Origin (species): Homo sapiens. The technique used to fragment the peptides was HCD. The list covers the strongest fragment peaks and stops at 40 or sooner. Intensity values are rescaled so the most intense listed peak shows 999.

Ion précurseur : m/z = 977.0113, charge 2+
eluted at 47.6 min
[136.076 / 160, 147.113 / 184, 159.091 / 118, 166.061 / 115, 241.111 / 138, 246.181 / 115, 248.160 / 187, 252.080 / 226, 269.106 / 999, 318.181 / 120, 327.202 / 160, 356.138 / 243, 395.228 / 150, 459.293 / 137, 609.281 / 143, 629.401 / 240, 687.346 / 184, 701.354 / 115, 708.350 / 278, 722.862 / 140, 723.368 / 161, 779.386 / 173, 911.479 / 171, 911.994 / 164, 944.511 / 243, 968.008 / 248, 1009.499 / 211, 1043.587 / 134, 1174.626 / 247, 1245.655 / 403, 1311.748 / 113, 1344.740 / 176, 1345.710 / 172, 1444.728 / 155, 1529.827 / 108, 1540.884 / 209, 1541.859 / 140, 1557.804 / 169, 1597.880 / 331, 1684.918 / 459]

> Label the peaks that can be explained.
y1 +K (147.113); y2 +V (246.181); y4 +NV (459.293); y6 +GL (629.401); y8 +WE (944.511); y9 +V (1043.587); y10 +M (1174.626); y11 +A (1245.655); y12 +V (1344.740); y15 +GPV (1597.880); y16 +S (1684.918); y17^2+ +H (911.479); b2 +MH (269.106); b3 +S (356.138); b6 +GPV (609.281); b7 +V (708.350); b8 +A (779.386); b10 +MV (1009.499); a2 (241.111); parent-H2O^2+ (968.008); internal LNV (327.202); immonium W (159.091)

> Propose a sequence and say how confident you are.
MHSGPVVAMVWEGLNVVK, 0.99

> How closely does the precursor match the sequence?
Theory gives m/z 977.0079; the error is then +3.5 ppm.